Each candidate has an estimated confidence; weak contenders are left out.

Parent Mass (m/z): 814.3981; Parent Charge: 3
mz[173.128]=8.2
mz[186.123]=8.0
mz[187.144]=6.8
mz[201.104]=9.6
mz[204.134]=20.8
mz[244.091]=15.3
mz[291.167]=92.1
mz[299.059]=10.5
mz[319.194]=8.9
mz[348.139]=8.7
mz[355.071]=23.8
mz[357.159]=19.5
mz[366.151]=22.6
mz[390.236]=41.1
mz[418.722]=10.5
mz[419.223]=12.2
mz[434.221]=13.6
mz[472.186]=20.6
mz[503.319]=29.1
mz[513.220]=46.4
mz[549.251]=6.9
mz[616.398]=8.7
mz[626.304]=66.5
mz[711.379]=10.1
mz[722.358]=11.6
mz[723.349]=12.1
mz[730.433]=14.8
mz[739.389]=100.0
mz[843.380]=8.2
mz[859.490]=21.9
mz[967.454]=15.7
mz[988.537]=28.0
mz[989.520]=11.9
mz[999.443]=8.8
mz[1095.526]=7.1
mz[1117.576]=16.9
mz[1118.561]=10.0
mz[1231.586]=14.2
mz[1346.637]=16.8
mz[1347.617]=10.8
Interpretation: NNHFILPMQDNEEENILVSGK, 99%
Modified residues: none; Elemental formula: C105H165N29O36S; Theoretical neutral mass: 2440.1693 Da; Precursor mass error: +1.3 ppm; Explained intensity: 77%; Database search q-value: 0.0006; Species: Plasmodium falciparum; Precursor neutral mass: 2440.172 Da; Order not fixed by the main ion series: N1-H3, M8-Q9, D10-N11, G20-K21
Interpreted peaks:
186.123: y2-H2O
204.134: y2
244.091: internal-QD
291.167: y3
348.139: b3-H2O
357.159: internal-PMQ
366.151: b3
390.236: y4
418.722: b7 2+
472.186: internal-PMQD
503.319: y5
513.220: b4
616.398: y6
626.304: b5
722.358: b6-NH3
730.433: y7
739.389: b6
843.380: y15-NH3 2+
859.490: y8
988.537: y9
1095.526: b9
1117.576: y10
1346.637: y12

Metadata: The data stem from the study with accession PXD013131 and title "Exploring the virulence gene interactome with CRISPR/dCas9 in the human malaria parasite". Source organism: Plasmodium falciparum 3D7. Sample details: strain: 3D7. Enzymatic digestion was performed using trypsin. The fragmentation method was HCD, and the measurements were made on Q Exactive HF-X.